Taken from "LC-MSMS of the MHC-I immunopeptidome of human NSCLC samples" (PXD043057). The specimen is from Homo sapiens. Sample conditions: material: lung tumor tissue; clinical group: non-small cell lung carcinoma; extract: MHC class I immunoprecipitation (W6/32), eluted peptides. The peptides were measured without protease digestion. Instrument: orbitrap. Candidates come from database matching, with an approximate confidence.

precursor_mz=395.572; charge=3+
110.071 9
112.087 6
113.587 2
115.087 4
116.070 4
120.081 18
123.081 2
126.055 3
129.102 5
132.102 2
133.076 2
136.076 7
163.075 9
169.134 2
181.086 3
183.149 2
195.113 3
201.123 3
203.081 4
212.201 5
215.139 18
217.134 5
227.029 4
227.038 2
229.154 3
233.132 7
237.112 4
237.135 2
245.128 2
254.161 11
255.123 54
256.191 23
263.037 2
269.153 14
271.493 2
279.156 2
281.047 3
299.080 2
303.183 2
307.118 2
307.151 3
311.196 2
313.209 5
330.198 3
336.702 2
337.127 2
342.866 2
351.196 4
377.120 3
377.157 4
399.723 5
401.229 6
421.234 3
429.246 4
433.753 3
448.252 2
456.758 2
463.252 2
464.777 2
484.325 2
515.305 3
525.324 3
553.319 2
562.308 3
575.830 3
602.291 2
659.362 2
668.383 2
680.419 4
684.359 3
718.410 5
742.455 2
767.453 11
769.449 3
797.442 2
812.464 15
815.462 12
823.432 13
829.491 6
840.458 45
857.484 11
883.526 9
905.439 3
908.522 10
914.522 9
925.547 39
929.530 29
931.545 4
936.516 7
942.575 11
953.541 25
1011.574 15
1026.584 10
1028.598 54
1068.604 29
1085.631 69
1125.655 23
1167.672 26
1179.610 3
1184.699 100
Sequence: RPFSGRRLPV (firm, 99%)
Formula: C53H89N19O12
Monoisotopic mass: 1183.6938 Da
Share of listed intensity explained: 38%
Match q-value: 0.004
Measured neutral mass: 1183.694 Da
Ions assigned:
Imm-R-NH3: 112.09
Imm-F: 120.08
y2: 215.14
b2-NH3: 237.14
b2: 254.16
b6^2: 351.20
b3: 401.23
b7^2: 429.25
y4: 484.33
y6-NH3: 680.42
b6-NH3: 684.36
y7-NH3: 767.45
a7: 829.49
b7-NH3: 840.46
b7: 857.48
y8-NH3: 914.52
y8: 931.55
b8-NH3: 953.54
y9-NH3: 1011.57
y9: 1028.60
precursor: 1184.70